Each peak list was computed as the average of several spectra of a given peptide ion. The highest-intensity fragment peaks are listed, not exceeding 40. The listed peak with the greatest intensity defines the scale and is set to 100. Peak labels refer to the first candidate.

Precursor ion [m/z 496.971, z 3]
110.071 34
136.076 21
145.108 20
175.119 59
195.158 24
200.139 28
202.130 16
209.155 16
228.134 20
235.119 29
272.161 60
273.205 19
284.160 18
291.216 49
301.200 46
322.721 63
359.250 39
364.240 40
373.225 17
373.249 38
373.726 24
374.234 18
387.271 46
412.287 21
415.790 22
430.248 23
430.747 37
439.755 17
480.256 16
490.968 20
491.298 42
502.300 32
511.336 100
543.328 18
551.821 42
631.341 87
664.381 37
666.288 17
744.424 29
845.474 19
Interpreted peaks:
175.119  y1 +R
387.271  y3 +IV
502.300  y4 +D
631.341  y5 +E
744.424  y6 +I
845.474  y7 +T
480.256  y8^2+ +N
209.155  b1^2+ +(itraq4)-K(itraq4)
322.721  b3^2+ +IN
373.249  b4^2+ +T
551.821  b7^2+ +IED
364.240  b4-H2O^2+
490.968  precursor-H2O^3+
491.298  precursor-NH3^3+
200.139  int(IN-CO)
228.134  int(IN)
145.108  whole tag
Potential peptides:
1. (itraq4)-K(itraq4)INTIEDIVR (firm, 99%)
Modified residues: an iTRAQ 4-plex tag on the N-terminus and an iTRAQ 4-plex tag on K1; Theoretical neutral mass: 1487.8915 Da

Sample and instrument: The material is from Plasmodium falciparum. Fragmentation type: HCD.